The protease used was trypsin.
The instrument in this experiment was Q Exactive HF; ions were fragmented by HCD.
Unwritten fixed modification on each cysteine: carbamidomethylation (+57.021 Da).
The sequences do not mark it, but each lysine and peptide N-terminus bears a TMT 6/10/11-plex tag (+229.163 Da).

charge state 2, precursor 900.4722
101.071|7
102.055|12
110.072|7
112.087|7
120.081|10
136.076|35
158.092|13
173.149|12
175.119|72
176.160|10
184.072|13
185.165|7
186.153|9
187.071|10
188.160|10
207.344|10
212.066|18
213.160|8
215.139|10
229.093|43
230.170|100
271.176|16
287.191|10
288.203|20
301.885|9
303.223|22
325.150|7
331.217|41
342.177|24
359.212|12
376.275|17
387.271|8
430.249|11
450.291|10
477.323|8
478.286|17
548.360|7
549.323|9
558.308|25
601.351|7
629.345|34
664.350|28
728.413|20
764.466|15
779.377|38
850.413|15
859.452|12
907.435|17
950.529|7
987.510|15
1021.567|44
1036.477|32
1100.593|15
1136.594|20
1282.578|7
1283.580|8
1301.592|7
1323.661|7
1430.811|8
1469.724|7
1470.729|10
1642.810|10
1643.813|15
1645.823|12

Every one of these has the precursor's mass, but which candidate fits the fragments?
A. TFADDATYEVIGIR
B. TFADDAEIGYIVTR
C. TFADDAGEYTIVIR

C, peptide TFADDAGEYTIVIR. Counting the matched b and y ions gives 12 for A, 11 for B and 16 for C.

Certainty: high, 99%
Ion assignments:
175.119: y1
288.203: y2
387.271: y3
764.466: y6
950.529: y8
1021.567: y9
1136.594: y10
1469.724: y13
331.217: b1
478.286: b2
549.323: b3
664.350: b4
779.377: b5
850.413: b6
907.435: b7
1036.477: b8
158.092: y1-NH3
271.176: y2-NH3
1282.578: b10-H2O
303.223: a1
450.291: a2
185.165: int. IV-CO
187.071: int. AD
213.160: int. IV
215.139: int. TI
102.055: immonium E
112.087: immonium R-NH3
120.081: immonium F
136.076: immonium Y
230.170: cleaved tag
1283.580: b10-H2O 13C
1470.729: y13 13C